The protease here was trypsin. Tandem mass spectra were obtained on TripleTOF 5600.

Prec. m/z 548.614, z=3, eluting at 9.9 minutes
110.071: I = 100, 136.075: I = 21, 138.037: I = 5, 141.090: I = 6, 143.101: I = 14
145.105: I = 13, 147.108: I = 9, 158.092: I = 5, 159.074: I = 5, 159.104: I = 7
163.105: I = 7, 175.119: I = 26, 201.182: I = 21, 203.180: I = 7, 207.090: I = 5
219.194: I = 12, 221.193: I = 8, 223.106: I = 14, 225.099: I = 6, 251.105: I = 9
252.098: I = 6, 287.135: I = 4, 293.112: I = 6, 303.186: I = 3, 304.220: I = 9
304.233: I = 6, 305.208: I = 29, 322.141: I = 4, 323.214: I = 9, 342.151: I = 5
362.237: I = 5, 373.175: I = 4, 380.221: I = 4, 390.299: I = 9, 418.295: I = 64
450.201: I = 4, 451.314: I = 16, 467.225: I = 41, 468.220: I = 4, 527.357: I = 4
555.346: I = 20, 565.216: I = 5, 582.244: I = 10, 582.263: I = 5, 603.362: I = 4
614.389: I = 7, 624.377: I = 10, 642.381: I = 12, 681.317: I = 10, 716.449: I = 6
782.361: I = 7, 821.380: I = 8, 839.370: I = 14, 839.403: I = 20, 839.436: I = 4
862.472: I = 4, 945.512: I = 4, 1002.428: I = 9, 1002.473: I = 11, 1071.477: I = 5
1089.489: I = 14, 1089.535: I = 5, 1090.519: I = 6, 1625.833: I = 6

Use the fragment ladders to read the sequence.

The precursor is at m/z 548.614, its charge is 3+, and its neutral mass is 1642.820 Da.

y fragments, read from the C-terminus, starting with one water and one proton (19.018):
y1 175.119: +156.101 = R
y3 467.225: +292.106 = a gap consistent with E + Y
y4 582.244: +115.019 = D
y5 681.317: +99.073 = V
y6 782.361: +101.044 = T
y(n) 1089.489: +307.128 = a gap, left open
Between the last y ion and the whole peptide (MH+): 554.34 = a gap consistent with H + L/I, after taking off the terminal +304.21

b series, reading in from the N-terminus, initial value a proton (1.007):
b1 418.295: +417.288 = L/I with the terminal +304.21
b2 555.346: +137.051 = H
b3 642.381: +87.035 = S
b5 862.472: +220.091 = a gap consistent with G + Y

Reading, N- to C-terminus: (itraq8)-LHS<gap 220.091>TVD<gap 292.106>R (unresolved stretches are given as masses). L is written for L/I.

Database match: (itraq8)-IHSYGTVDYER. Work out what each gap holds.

220.091 Da is YG, whose residues add up to 220.085.
292.106 Da is YE, whose residues add up to 292.106.
Total: 1642.826 Da calculated, 1642.820 Da from the precursor.

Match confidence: firm
Fragment matches: 110.071 = immonium H | 136.075 = immonium Y | 158.092 = y1-NH3 | 159.074 = GT internal | 175.119 = y1 | 225.099 = HS internal | 287.135 = y2-NH3 | 293.112 = YE internal | 322.141 = YGT internal | 390.299 = a1 | 418.295 = b1 | 450.201 = y3-NH3 | 467.225 = y3 | 527.357 = a2 | 555.346 = b2 | 565.216 = y4-NH3 | 582.244 = y4 | 614.389 = a3 | 624.377 = b3-H2O | 642.381 = b3 | 681.317 = y5 | 782.361 = y6 | 821.380 = y7-H2O | 839.403 = y7 | 862.472 = b5 | 945.512 = b6-H2O | 1071.477 = y9-H2O | 1089.489 = y9